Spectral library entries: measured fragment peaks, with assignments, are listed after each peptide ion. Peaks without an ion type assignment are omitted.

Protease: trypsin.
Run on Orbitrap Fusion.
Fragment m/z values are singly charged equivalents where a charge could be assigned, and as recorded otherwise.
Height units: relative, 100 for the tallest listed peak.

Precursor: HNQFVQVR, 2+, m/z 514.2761
110.072, 100 imm(H);
158.092, 3 y1-NH3;
175.119, 21 y1;
235.083, 6 b2-NH3;
252.109, 16 b2;
362.161, 2 b3-H2O;
402.244, 2 y3;
501.319, 4 y4;
505.762, 2 precursor-NH3^2+;
648.381, 8 y5;
776.443, 13 y6;
873.456, 5 y7-NH3;
890.482, 37 y7
Estimated confidence: 99%